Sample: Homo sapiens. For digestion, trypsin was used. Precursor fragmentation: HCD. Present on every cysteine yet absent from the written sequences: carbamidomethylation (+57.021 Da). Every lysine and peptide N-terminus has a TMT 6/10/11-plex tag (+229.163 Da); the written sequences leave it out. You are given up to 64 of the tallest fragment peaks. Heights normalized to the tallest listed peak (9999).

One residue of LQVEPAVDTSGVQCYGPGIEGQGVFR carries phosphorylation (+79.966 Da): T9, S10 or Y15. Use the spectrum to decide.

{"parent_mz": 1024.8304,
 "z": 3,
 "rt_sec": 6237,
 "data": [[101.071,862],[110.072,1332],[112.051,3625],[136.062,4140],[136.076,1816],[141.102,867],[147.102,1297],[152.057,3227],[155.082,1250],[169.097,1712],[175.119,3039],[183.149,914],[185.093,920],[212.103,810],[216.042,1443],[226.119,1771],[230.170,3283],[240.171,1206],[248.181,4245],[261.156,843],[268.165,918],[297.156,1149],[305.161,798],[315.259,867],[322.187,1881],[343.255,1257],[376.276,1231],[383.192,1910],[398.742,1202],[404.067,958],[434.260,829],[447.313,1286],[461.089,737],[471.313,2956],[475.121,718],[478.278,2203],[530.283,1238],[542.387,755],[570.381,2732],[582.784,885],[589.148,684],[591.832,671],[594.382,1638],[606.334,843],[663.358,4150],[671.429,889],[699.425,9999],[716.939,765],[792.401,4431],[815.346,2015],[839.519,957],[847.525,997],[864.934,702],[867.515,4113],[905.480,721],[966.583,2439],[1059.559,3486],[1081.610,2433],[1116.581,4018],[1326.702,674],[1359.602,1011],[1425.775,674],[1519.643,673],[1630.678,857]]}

Site = Y15; peptide = LQVEPAVDTSGVQCY[Phospho]GPGIEGQGVFR. It is Y15, and not S10, that fits b_11 at 1326.702, y_12 at 1359.602 and b_12 at 1425.775. The ions b_11 at 1326.702, y_12 at 1359.602 and b_12 at 1425.775 fit Y15 and not T9.

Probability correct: 0.99
Fragment annotation: Q immonium (101.071); Y immonium (136.076); int. PA-CO (141.102); int. GP (155.082); int. PA (169.097); y_1 (175.119); int. GPG (212.103); Y(ph) immonium (216.042); cleaved tag (230.170); int. PAV (268.165); y_2-NH3 (305.161); a_1 (315.259); y_2 (322.187); b_1 (343.255); int. PAVD (383.192); int. CY[Phospho] (404.067); int. CY[Phospho]G (461.089); b_2 (471.313); y_4 (478.278); y_10++ (530.283); a_3 (542.387); b_3 (570.381); int. QCY[Phospho]G (589.148); y_5 (606.334); y_6 (663.358); a_4 (671.429); b_4 (699.425); y_7 (792.401); y_14-H2O++ (815.346); a_6 (839.519); b_6 (867.515); y_8 (905.480); b_7 (966.583); y_10 (1059.559); b_8 (1081.610); y_11 (1116.581); b_11 (1326.702); y_12 (1359.602); b_12 (1425.775); y_13 (1519.643); y_14-NH3 (1630.678)